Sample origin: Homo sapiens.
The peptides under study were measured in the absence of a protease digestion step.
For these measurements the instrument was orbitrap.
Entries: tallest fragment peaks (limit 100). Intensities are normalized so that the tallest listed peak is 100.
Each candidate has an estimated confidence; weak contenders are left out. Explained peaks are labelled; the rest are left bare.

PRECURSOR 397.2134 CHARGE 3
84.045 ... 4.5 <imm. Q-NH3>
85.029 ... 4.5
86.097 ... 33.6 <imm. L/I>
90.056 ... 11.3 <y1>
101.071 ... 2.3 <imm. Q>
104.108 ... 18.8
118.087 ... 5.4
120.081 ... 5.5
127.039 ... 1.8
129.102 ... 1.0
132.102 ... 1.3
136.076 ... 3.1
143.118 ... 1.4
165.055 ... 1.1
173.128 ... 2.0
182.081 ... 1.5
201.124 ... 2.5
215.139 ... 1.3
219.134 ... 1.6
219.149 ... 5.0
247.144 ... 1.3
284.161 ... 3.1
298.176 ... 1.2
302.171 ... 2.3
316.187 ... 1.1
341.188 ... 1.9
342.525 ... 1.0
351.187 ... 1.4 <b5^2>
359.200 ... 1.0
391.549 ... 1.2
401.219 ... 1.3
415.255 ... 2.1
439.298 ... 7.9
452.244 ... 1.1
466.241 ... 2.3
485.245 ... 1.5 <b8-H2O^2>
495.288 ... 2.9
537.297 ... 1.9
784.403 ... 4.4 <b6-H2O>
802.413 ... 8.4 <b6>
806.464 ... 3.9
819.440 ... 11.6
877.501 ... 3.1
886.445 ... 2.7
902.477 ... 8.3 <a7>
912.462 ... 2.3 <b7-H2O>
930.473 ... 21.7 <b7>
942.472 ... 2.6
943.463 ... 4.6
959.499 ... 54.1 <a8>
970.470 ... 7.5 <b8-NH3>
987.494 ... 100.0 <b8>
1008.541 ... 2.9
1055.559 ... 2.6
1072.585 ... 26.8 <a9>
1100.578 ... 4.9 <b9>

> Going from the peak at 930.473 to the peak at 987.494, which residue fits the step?
gap=57.021; residue=glycine (G); residue mass=57.021

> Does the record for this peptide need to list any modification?
No reportable modification.

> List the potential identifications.
RRMWATQGLA
Confidence: near certain

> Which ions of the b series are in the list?
b5, b6, b7, b8 and b9.

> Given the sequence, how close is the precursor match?
Calculated m/z 397.2135 implies an error of -0.2 ppm.

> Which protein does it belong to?
Mesencephalic astrocyte-derived neurotrophic factor (MANF, P55145), residues 2 to 11.